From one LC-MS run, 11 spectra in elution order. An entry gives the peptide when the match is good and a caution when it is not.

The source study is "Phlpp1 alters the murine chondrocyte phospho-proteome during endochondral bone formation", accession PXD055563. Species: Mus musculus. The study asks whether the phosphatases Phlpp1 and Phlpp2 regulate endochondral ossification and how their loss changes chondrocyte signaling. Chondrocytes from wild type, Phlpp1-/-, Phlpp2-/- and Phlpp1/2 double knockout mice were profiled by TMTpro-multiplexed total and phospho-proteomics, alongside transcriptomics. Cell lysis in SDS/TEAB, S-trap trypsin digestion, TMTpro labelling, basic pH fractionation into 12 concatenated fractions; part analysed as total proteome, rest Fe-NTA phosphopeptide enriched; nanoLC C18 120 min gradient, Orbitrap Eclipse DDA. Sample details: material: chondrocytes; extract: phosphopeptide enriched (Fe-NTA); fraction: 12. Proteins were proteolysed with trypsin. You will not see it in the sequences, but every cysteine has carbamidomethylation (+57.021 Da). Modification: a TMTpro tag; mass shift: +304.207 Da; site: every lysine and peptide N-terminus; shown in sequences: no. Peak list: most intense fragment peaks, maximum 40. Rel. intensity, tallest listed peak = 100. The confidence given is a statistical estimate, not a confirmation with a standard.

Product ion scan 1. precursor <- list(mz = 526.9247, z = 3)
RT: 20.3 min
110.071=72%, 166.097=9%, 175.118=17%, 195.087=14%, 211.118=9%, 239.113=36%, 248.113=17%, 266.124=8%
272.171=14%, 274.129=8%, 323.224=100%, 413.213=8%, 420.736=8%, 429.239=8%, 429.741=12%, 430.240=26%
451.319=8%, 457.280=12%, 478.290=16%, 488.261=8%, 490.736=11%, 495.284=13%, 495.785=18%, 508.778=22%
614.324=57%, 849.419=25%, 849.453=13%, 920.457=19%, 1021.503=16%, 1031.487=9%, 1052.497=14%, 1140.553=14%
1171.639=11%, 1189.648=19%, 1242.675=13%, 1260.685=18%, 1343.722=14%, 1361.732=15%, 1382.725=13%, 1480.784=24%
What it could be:
1) HTAPSS[+79.9663]PSPGTR, 0.65
2) HTAPS[+79.9663]SPSPGTR, 0.15
3) HT[+79.9663]APSSPSPGTR, 0.10
Localization is not certain.
Assigned peaks (first sequence):
110.071=72% "imm. H", 166.097=9% "none", 175.118=17% "y1+", 195.087=14% "none", 211.118=9% "none", 239.113=36% "none", 248.113=17% "none", 266.124=8% "none"
272.171=14% "none", 274.129=8% "none", 323.224=100% "none", 413.213=8% "y4-NH3+", 420.736=8% "none", 429.239=8% "none", 429.741=12% "none", 430.240=26% "y4+"
451.319=8% "none", 457.280=12% "none", 478.290=16% "none", 488.261=8% "none", 490.736=11% "none", 495.284=13% "none", 495.785=18% "none", 508.778=22% "none"
614.324=57% "y6+", 849.419=25% "none", 849.453=13% "none", 920.457=19% "none", 1021.503=16% "none", 1031.487=9% "none", 1052.497=14% "none", 1140.553=14% "none"
1171.639=11% "none", 1189.648=19% "none", 1242.675=13% "none", 1260.685=18% "none", 1343.722=14% "none", 1361.732=15% "none", 1382.725=13% "none", 1480.784=24% "none"

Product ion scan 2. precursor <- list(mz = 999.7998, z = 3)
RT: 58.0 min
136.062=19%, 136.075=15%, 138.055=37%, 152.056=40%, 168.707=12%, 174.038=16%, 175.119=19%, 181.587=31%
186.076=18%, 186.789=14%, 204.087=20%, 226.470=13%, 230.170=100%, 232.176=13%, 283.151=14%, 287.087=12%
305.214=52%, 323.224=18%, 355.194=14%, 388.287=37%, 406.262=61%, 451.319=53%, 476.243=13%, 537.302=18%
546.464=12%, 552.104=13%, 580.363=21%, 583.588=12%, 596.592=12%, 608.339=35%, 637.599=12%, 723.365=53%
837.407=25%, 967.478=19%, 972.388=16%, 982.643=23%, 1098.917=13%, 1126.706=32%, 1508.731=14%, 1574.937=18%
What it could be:
1) TMADNSS[+79.9663]DEYEEDNKEK, 0.45
2) TMADNS[+79.9663]SDEYEEDNKEK, 0.45
3) TMADNSSDEY[+79.9663]EEDNKEK, 0.10
Localization is not certain.
Assigned peaks (first sequence):
136.062=19% "none", 136.075=15% "imm. Y", 138.055=37% "none", 152.056=40% "none", 168.707=12% "none", 174.038=16% "none", 175.119=19% "none", 181.587=31% "none"
186.076=18% "none", 186.789=14% "none", 204.087=20% "none", 226.470=13% "none", 230.170=100% "none", 232.176=13% "none", 283.151=14% "none", 287.087=12% "none"
305.214=52% "cleaved tag", 323.224=18% "none", 355.194=14% "none", 388.287=37% "none", 406.262=61% "b1+", 451.319=53% "y1+", 476.243=13% "none", 537.302=18% "b2+"
546.464=12% "none", 552.104=13% "none", 580.363=21% "y2+", 583.588=12% "none", 596.592=12% "none", 608.339=35% "b3+", 637.599=12% "none", 723.365=53% "b4+"
837.407=25% "b5+", 967.478=19% "none", 972.388=16% "none", 982.643=23% "none", 1098.917=13% "none", 1126.706=32% "y4+", 1508.731=14% "none", 1574.937=18% "none"

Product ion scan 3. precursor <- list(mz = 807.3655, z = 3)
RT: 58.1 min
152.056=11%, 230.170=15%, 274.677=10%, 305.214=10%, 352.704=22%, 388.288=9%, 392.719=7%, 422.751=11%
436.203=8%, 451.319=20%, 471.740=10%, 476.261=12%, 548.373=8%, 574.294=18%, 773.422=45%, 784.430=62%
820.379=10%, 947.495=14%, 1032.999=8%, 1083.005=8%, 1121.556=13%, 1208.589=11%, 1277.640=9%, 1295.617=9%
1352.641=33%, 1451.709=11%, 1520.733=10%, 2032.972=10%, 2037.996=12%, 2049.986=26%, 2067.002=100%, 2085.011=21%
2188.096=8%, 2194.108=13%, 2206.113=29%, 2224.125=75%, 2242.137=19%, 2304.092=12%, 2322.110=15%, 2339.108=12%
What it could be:
1) SRSS[+79.9663]S[+79.9663]VGSSSSYPISSAGPR, 0.60
2) SRS[+79.9663]SS[+79.9663]VGSSSSYPISSAGPR, 0.25
3) S[+79.9663]RSSS[+79.9663]VGSSSSYPISSAGPR, 0.10
Localization is not certain.
Assigned peaks (first sequence):
152.056=11% "none", 230.170=15% "none", 274.677=10% "b2++", 305.214=10% "cleaved tag", 352.704=22% "b4-H3PO4++", 388.288=9% "none", 392.719=7% "y8++", 422.751=11% "none"
436.203=8% "b5-H3PO4++", 451.319=20% "none", 471.740=10% "none", 476.261=12% "none", 548.373=8% "none", 574.294=18% "y6+", 773.422=45% "none", 784.430=62% "y8+"
820.379=10% "none", 947.495=14% "y9+", 1032.999=8% "none", 1083.005=8% "none", 1121.556=13% "y11+", 1208.589=11% "y12+", 1277.640=9% "none", 1295.617=9% "y13+"
1352.641=33% "y14+", 1451.709=11% "y15+", 1520.733=10% "y16-H3PO4+", 2032.972=10% "none", 2037.996=12% "none", 2049.986=26% "none", 2067.002=100% "none", 2085.011=21% "none"
2188.096=8% "none", 2194.108=13% "none", 2206.113=29% "none", 2224.125=75% "none", 2242.137=19% "none", 2304.092=12% "none", 2322.110=15% "none", 2339.108=12% "none"

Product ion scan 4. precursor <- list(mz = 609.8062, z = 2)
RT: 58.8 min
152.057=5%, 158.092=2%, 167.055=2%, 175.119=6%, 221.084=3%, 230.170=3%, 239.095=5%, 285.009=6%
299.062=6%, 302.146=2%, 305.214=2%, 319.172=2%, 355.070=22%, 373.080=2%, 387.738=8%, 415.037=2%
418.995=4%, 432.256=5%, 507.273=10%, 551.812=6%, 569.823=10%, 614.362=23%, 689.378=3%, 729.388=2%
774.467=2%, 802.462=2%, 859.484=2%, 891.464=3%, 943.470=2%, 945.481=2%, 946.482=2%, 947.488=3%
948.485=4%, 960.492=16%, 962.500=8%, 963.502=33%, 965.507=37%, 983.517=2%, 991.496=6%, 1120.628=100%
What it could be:
1) SDLS[+79.9663]LGSR, 0.99
Assigned peaks:
152.057=5% "none", 158.092=2% "y1-NH3+", 167.055=2% "none", 175.119=6% "y1+", 221.084=3% "none", 230.170=3% "none", 239.095=5% "none", 285.009=6% "none"
299.062=6% "none", 302.146=2% "y3-NH3+", 305.214=2% "cleaved tag", 319.172=2% "y3+", 355.070=22% "none", 373.080=2% "none", 387.738=8% "none", 415.037=2% "none"
418.995=4% "none", 432.256=5% "y4+", 507.273=10% "b2+", 551.812=6% "none", 569.823=10% "none", 614.362=23% "y6-H3PO4+", 689.378=3% "b4-H3PO4+", 729.388=2% "y7-H3PO4+"
774.467=2% "none", 802.462=2% "b5-H3PO4+", 859.484=2% "b6-H3PO4+", 891.464=3% "none", 943.470=2% "none", 945.481=2% "none", 946.482=2% "none", 947.488=3% "none"
948.485=4% "none", 960.492=16% "none", 962.500=8% "none", 963.502=33% "none", 965.507=37% "none", 983.517=2% "none", 991.496=6% "none", 1120.628=100% "none"

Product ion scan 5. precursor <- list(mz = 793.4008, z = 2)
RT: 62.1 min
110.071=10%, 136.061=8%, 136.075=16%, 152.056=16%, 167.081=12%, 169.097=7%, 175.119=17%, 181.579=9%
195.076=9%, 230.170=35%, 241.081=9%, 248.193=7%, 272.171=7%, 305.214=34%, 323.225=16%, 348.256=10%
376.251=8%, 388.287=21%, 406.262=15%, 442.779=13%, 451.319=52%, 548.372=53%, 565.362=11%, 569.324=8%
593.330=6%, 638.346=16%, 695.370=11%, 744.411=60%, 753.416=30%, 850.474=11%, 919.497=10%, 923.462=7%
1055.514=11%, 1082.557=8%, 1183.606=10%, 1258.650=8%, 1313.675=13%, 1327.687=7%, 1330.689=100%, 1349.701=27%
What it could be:
1) TYS[+79.9663]GPMNK, 0.99
Assigned peaks:
110.071=10% "none", 136.061=8% "none", 136.075=16% "imm. Y", 152.056=16% "none", 167.081=12% "none", 169.097=7% "none", 175.119=17% "none", 181.579=9% "none"
195.076=9% "none", 230.170=35% "none", 241.081=9% "none", 248.193=7% "none", 272.171=7% "none", 305.214=34% "cleaved tag", 323.225=16% "none", 348.256=10% "none"
376.251=8% "none", 388.287=21% "none", 406.262=15% "b1+", 442.779=13% "none", 451.319=52% "y1+", 548.372=53% "none", 565.362=11% "y2+", 569.324=8% "b2+"
593.330=6% "none", 638.346=16% "b3-H3PO4+", 695.370=11% "b4-H3PO4+", 744.411=60% "precursor-H3PO4++", 753.416=30% "none", 850.474=11% "y5+", 919.497=10% "y6-H3PO4+", 923.462=7% "b6-H3PO4+"
1055.514=11% "none", 1082.557=8% "y7-H3PO4+", 1183.606=10% "none", 1258.650=8% "none", 1313.675=13% "none", 1327.687=7% "none", 1330.689=100% "none", 1349.701=27% "none"

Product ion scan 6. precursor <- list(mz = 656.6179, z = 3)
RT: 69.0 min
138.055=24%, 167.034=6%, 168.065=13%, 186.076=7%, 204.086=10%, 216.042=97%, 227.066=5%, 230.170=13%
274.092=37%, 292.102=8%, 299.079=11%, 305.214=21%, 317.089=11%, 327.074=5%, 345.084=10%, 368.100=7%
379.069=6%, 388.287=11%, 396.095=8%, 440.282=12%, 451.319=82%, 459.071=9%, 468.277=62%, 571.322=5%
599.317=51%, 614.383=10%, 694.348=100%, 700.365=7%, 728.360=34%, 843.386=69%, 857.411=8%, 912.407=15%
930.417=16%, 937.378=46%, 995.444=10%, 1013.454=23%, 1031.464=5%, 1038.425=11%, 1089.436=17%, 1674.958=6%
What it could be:
1) YMEDSTY[+79.9663]Y[+79.9663]K, 0.95
Assigned peaks:
138.055=24% "none", 167.034=6% "none", 168.065=13% "none", 186.076=7% "none", 204.086=10% "none", 216.042=97% "imm. Y(ph)", 227.066=5% "none", 230.170=13% "none"
274.092=37% "none", 292.102=8% "none", 299.079=11% "none", 305.214=21% "cleaved tag", 317.089=11% "TY[+79.9663]-CO internal", 327.074=5% "TY[+79.9663]-H2O internal", 345.084=10% "TY[+79.9663] internal", 368.100=7% "none"
379.069=6% "none", 388.287=11% "none", 396.095=8% "none", 440.282=12% "a1+", 451.319=82% "y1+", 459.071=9% "none", 468.277=62% "b1+", 571.322=5% "a2+"
599.317=51% "b2+", 614.383=10% "none", 694.348=100% "y2+", 700.365=7% "a3+", 728.360=34% "b3+", 843.386=69% "b4+", 857.411=8% "none", 912.407=15% "b5-H2O+"
930.417=16% "b5+", 937.378=46% "y3+", 995.444=10% "none", 1013.454=23% "b6-H2O+", 1031.464=5% "b6+", 1038.425=11% "y4+", 1089.436=17% "none", 1674.958=6% "none"

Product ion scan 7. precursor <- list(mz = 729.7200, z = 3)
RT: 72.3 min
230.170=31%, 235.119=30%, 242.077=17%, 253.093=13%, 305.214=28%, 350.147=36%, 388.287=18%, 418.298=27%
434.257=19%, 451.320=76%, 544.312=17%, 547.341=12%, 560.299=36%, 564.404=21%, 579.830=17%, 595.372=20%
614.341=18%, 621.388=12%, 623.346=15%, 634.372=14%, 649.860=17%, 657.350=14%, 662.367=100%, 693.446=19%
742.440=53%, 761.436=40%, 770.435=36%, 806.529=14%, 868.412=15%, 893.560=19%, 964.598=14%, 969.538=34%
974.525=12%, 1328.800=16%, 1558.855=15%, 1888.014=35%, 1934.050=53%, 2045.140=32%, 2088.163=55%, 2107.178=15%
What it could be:
1) ETVPNPSRPTS[+79.9663]WK, 0.40
2) ETVPNPSRPT[+79.9663]SWK, 0.30
3) ETVPNPS[+79.9663]RPTSWK, 0.20
Localization is not certain.
Assigned peaks (first sequence):
230.170=31% "none", 235.119=30% "none", 242.077=17% "none", 253.093=13% "none", 305.214=28% "cleaved tag", 350.147=36% "none", 388.287=18% "none", 418.298=27% "none"
434.257=19% "b1+", 451.320=76% "y1+", 544.312=17% "none", 547.341=12% "none", 560.299=36% "none", 564.404=21% "none", 579.830=17% "none", 595.372=20% "none"
614.341=18% "none", 621.388=12% "none", 623.346=15% "none", 634.372=14% "b3+", 649.860=17% "none", 657.350=14% "none", 662.367=100% "none", 693.446=19% "none"
742.440=53% "none", 761.436=40% "none", 770.435=36% "none", 806.529=14% "none", 868.412=15% "none", 893.560=19% "none", 964.598=14% "none", 969.538=34% "none"
974.525=12% "none", 1328.800=16% "none", 1558.855=15% "none", 1888.014=35% "none", 1934.050=53% "none", 2045.140=32% "none", 2088.163=55% "none", 2107.178=15% "none"

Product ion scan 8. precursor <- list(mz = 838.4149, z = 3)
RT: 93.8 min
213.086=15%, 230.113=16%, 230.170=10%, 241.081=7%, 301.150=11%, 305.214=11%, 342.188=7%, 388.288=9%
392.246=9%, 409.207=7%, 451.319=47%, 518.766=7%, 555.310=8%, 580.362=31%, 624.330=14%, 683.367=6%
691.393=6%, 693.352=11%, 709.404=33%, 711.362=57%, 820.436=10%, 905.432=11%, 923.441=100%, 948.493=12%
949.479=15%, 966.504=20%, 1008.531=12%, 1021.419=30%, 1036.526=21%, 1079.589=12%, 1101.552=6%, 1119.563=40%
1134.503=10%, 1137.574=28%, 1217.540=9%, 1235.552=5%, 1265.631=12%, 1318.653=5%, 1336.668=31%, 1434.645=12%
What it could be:
1) SYSS[+79.9663]PDITQALQEEEK, 0.55
2) SYS[+79.9663]SPDITQALQEEEK, 0.45
Localization is not certain.
Assigned peaks (first sequence):
213.086=15% "PD internal", 230.113=16% "TQ internal", 230.170=10% "none", 241.081=7% "none", 301.150=11% "TQA internal", 305.214=11% "cleaved tag", 342.188=7% "none", 388.288=9% "none"
392.246=9% "b1+", 409.207=7% "none", 451.319=47% "y1+", 518.766=7% "none", 555.310=8% "b2+", 580.362=31% "y2+", 624.330=14% "b3-H2O+", 683.367=6% "none"
691.393=6% "y3-H2O+", 693.352=11% "none", 709.404=33% "y3+", 711.362=57% "b4-H3PO4+", 820.436=10% "y4-H2O+", 905.432=11% "none", 923.441=100% "b6-H3PO4+", 948.493=12% "y5-H2O+"
949.479=15% "y5-NH3+", 966.504=20% "y5+", 1008.531=12% "none", 1021.419=30% "b6+", 1036.526=21% "b7-H3PO4+", 1079.589=12% "y6+", 1101.552=6% "none", 1119.563=40% "none"
1134.503=10% "b7+", 1137.574=28% "b8-H3PO4+", 1217.540=9% "b8-H2O+", 1235.552=5% "b8+", 1265.631=12% "b9-H3PO4+", 1318.653=5% "none", 1336.668=31% "b10-H3PO4+", 1434.645=12% "b10+"

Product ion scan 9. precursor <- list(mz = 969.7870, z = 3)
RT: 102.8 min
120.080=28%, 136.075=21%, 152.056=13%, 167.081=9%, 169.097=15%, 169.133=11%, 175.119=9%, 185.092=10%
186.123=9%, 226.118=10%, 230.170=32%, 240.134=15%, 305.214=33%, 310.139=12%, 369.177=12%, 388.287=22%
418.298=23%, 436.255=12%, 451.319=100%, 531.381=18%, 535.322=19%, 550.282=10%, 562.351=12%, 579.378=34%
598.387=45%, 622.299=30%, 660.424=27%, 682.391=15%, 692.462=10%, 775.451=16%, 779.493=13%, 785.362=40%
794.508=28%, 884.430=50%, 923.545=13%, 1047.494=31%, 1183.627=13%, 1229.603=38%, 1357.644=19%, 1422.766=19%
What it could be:
1) DSDYVYPS[+79.9663]LESDEDNPVFK, 0.55
2) DSDYVYPSLES[+79.9663]DEDNPVFK, 0.35
Localization is not certain.
Assigned peaks (first sequence):
120.080=28% "imm. F", 136.075=21% "imm. Y", 152.056=13% "none", 167.081=9% "none", 169.097=15% "none", 169.133=11% "none", 175.119=9% "none", 185.092=10% "none"
186.123=9% "none", 226.118=10% "none", 230.170=32% "none", 240.134=15% "none", 305.214=33% "cleaved tag", 310.139=12% "none", 369.177=12% "none", 388.287=22% "none"
418.298=23% "none", 436.255=12% "none", 451.319=100% "y1+", 531.381=18% "none", 535.322=19% "none", 550.282=10% "none", 562.351=12% "none", 579.378=34% "none"
598.387=45% "y2+", 622.299=30% "b3+", 660.424=27% "none", 682.391=15% "none", 692.462=10% "none", 775.451=16% "none", 779.493=13% "none", 785.362=40% "b4+"
794.508=28% "y4+", 884.430=50% "b5+", 923.545=13% "none", 1047.494=31% "b6+", 1183.627=13% "none", 1229.603=38% "none", 1357.644=19% "none", 1422.766=19% "none"

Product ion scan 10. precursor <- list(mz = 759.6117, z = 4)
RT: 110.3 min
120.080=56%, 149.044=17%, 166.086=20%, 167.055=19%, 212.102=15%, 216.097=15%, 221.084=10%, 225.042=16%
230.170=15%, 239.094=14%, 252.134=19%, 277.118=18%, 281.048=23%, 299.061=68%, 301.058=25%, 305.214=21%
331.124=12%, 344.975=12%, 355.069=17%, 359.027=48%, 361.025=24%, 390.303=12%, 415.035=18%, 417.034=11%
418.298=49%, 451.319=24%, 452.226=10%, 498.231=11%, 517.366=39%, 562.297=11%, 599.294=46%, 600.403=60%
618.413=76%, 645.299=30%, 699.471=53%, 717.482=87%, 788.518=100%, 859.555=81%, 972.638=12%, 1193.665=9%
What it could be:
1) IVTVAAISQDSNPAT[+79.9663]PNVSTNM[+15.9949]EEF, 0.30
2) IVTVAAIS[+79.9663]QDSNPATPNVSTNM[+15.9949]EEF, 0.20
3) IVTVAAISQDSNPATPNVS[+79.9663]TNM[+15.9949]EEF, 0.15
4) IVTVAAISQDS[+79.9663]NPATPNVSTNM[+15.9949]EEF, 0.10
Localization is not certain.
Assigned peaks (first sequence):
120.080=56% "imm. F", 149.044=17% "none", 166.086=20% "y1+", 167.055=19% "none", 212.102=15% "NP internal", 216.097=15% "SQ internal", 221.084=10% "none", 225.042=16% "none"
230.170=15% "none", 239.094=14% "none", 252.134=19% "none", 277.118=18% "y2-H2O+", 281.048=23% "none", 299.061=68% "none", 301.058=25% "none", 305.214=21% "cleaved tag"
331.124=12% "SQD internal", 344.975=12% "none", 355.069=17% "none", 359.027=48% "none", 361.025=24% "none", 390.303=12% "a1+", 415.035=18% "none", 417.034=11% "none"
418.298=49% "b1+", 451.319=24% "none", 452.226=10% "none", 498.231=11% "none", 517.366=39% "b2+", 562.297=11% "none", 599.294=46% "none", 600.403=60% "b3-H2O+"
618.413=76% "b3+", 645.299=30% "none", 699.471=53% "b4-H2O+", 717.482=87% "b4+", 788.518=100% "b5+", 859.555=81% "b6+", 972.638=12% "b7+", 1193.665=9% "none"

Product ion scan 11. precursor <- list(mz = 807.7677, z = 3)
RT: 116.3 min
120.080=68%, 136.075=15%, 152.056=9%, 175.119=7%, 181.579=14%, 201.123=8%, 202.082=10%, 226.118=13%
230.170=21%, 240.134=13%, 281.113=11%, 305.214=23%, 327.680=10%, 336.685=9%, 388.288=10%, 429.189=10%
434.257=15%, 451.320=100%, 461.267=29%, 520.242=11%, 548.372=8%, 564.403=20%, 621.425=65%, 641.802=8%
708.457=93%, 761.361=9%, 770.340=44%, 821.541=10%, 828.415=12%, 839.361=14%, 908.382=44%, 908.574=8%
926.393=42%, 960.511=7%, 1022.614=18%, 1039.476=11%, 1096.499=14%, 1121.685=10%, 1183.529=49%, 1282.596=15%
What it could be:
1) SS[+79.9663]PNSSLGSVVNSLSGLK, 0.90
2) S[+79.9663]SPNSSLGSVVNSLSGLK, 0.10
Localization is not certain.
Assigned peaks (first sequence):
120.080=68% "none", 136.075=15% "none", 152.056=9% "none", 175.119=7% "none", 181.579=14% "none", 201.123=8% "SL internal", 202.082=10% "NS internal", 226.118=13% "none"
230.170=21% "none", 240.134=13% "none", 281.113=11% "none", 305.214=23% "cleaved tag", 327.680=10% "none", 336.685=9% "none", 388.288=10% "none", 429.189=10% "none"
434.257=15% "none", 451.320=100% "y1+", 461.267=29% "b2-H3PO4+", 520.242=11% "none", 548.372=8% "none", 564.403=20% "y2+", 621.425=65% "y3+", 641.802=8% "none"
708.457=93% "y4+", 761.361=9% "none", 770.340=44% "b4+", 821.541=10% "y5+", 828.415=12% "none", 839.361=14% "b5-H2O+", 908.382=44% "none", 908.574=8% "y6+"
926.393=42% "b6-H2O+", 960.511=7% "none", 1022.614=18% "y7+", 1039.476=11% "b7-H2O+", 1096.499=14% "b8-H2O+", 1121.685=10% "y8+", 1183.529=49% "b9-H2O+", 1282.596=15% "b10-H2O+"